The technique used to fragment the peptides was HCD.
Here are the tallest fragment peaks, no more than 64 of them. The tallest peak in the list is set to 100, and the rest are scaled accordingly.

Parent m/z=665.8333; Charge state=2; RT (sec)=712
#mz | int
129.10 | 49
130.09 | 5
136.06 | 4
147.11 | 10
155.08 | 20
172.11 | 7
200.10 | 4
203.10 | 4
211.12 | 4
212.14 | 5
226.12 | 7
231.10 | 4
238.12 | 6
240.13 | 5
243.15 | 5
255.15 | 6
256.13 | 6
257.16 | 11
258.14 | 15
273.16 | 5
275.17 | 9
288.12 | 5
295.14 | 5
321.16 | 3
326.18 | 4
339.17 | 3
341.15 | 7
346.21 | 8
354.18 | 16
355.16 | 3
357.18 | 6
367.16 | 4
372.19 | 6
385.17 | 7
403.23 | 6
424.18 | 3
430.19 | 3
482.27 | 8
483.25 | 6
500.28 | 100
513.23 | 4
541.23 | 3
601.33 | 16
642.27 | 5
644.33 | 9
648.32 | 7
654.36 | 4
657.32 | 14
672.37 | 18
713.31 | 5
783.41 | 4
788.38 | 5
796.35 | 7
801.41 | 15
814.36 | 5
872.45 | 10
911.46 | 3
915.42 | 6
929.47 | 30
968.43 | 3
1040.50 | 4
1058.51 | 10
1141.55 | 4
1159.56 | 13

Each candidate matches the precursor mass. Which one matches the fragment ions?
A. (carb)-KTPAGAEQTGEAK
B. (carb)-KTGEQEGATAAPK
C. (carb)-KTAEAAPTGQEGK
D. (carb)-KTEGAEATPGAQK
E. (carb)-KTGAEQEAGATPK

Answer: D
The matched b and y ions number 5 for A, 6 for B, 5 for C, 14 for D and 7 for E.

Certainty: 0.99
Marked peaks:
- y5, 500.28
- y1-H2O, 129.10
- y10, 929.47
- PG internal, 155.08
- y7, 672.37
- PGAQ internal, 354.18
- y6, 601.33
- y8, 801.41
- y2-NH3, 258.14
- p-NH3++, 657.32
- y12, 1159.56
- y2-H2O, 257.16
- y11, 1058.51
- y9, 872.45
- y1, 147.11
- y2, 275.17
- y3, 346.21
- b3-NH3, 385.17
- b1, 172.11
- PGA internal, 226.12
- y5-NH3, 483.25
- y4, 403.23
- b2-NH3, 256.13
- b2-H2O, 255.15
- b8-NH3, 814.36
- b6-NH3, 642.27
- y1-NH3, 130.09
- b2, 273.16
- TEG internal, 288.12
- b7-NH3, 713.31
- y11-H2O, 1040.50
- y12-H2O, 1141.55
- b5-NH3, 513.23
- y7-H2O, 654.36
- TE-CO internal, 203.10
- TE internal, 231.10
- AQ internal, 200.10
- b10-NH3, 968.43
- y10-H2O, 911.46